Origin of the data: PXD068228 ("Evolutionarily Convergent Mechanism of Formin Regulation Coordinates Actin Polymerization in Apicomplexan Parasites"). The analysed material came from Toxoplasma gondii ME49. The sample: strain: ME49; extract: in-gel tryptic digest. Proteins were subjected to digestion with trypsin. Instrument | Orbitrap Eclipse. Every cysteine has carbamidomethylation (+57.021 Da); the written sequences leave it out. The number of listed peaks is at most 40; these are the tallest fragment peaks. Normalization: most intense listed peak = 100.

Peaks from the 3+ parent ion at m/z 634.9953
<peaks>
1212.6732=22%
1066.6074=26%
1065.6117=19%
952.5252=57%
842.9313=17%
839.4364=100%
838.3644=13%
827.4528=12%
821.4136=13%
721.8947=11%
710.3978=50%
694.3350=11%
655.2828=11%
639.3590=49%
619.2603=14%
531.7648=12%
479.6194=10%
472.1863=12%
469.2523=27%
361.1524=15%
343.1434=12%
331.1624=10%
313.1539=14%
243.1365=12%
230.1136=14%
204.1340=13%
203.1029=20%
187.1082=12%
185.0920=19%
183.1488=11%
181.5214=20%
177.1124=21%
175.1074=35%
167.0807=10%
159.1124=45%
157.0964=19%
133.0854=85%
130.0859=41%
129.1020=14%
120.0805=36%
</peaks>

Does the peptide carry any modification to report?
None.

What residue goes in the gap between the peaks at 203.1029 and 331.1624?
Here the gap is 128.0595, a match for glutamine (Q) with its residue mass of 128.0586.

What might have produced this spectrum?
TTQMTQFLIEAGLHQGK
Chance of being right: 0.99
Other contenders: nothing close

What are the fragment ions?
839.4364 y8 | 952.5252 y9 | 710.3978 y7 | 639.3590 y6 | 130.0859 y1-NH3 | 120.0805 immonium F | 175.1074 a2 | 469.2523 y4 | 1212.6732 y11 | 203.1029 b2 | 185.0920 b2-H2O | 1065.6117 y10 | 361.1524 int(TQM) | 129.1020 y1-H2O | 230.1136 int(TQ) | 313.1539 b3-H2O | 821.4136 y8-H2O | 838.3644 b7 | 204.1340 y2 | 343.1434 int(TQM-H2O) | 187.1082 y2-NH3 | 243.1365 int(IE) | 331.1624 b3

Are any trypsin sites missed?
Missed cleavages: none.